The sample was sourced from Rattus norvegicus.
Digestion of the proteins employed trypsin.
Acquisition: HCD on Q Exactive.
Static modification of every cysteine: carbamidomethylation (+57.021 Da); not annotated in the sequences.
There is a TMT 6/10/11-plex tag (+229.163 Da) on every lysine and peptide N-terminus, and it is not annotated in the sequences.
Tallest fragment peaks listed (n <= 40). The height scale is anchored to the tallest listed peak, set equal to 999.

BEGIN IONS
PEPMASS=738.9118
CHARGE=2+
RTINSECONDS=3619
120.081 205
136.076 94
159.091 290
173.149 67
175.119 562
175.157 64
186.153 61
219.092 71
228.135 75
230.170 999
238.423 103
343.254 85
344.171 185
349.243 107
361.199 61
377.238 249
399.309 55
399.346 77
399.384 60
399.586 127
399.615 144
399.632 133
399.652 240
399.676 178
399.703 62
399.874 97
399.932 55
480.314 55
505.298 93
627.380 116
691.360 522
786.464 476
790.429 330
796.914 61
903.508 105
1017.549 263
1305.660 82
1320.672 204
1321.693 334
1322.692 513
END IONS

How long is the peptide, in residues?
It has 10 residues.

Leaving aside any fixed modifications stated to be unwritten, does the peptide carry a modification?
None.

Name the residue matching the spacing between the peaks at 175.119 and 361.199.
The residue matching the gap of 186.080 is tryptophan (W), residue mass 186.079.

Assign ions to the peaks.
120.081 imm F
159.091 imm W
175.119 y1
228.135 int LN
230.170 cleaved tag
344.171 y2-NH3
349.243 a1
361.199 y2
377.238 b1
505.298 b2
691.360 b4
786.464 y6
790.429 b5
903.508 b6
1017.549 b7

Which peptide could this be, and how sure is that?
- FQADVLNVWR (99%)

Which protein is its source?
Plasmalemma vesicle-associated protein (Plvap, Q9WV78), residues 232 to 241.